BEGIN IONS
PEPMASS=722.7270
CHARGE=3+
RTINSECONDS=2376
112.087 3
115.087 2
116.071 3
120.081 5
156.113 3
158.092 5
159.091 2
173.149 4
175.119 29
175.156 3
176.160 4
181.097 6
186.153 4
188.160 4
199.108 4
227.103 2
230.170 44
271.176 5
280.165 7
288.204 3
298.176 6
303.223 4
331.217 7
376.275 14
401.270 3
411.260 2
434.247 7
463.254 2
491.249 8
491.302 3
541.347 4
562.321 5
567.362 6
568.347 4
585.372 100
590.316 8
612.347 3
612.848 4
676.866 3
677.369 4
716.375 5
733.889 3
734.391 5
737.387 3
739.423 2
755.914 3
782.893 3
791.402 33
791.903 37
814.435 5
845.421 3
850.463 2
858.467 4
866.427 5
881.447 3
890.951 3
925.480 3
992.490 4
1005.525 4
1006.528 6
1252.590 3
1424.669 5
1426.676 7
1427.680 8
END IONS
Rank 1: (tmt)-TC(cam)VFEK(tmt)ENDPTVLR, 0.99
PTMs: a TMT 6/10/11-plex tag on the N-terminus, carbamidomethylation on C2 and a TMT 6/10/11-plex tag on K6
Elemental formula: C89[13C]8H158N22[15N]2O29S
Intensity explained: 77%
Bond coverage: 11 of 13
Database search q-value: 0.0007
Protein: Acetyl-CoA carboxylase 2 (Acacb, E9Q4Z2)
Species: Mus musculus
Observed mass: 2165.159 Da
Labelled peaks: 112.087: imm(R-NH3), 120.081: imm(F), 158.092: y1-NH3, 175.119: y1, 181.097: internal PT-H2O, 199.108: internal PT, 230.170: whole tag, 271.176: y2-NH3, 280.165: internal PTV-H2O, 288.204: y2, 298.176: internal PTV, 303.223: a1, 331.217: b1, 411.260: internal PTVL, 463.254: a2, 491.249: b2, 562.321: a3, 567.362: y5-H2O, 568.347: y5-NH3, 585.372: y5, 590.316: b3, 612.347: b6^2, 612.848: b6^2+i, 676.866: b7^2, 677.369: b7^2+i, 716.375: internal K(tmt)END, 733.889: b8^2, 734.391: b8^2+i, 737.387: b4, 782.893: b9-NH3^2, 791.402: b9^2, 791.903: b9^2+i, 814.435: y7, 866.427: b5, 881.447: b11-H2O^2, 925.480: y8-H2O

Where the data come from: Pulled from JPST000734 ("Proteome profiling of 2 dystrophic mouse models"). The sample derives from Mus musculus. Experimental condition: strain: C57BL/6 background; material: tibialis anterior muscle; health: mixed: healthy and Duchenne muscular dystrophy models; multiplexed genotypes: wild type, mdx, mdx52 (3 mice each); fraction: IEF fraction 63. Proteolysis: trypsin. Acquired on Q Exactive with HCD.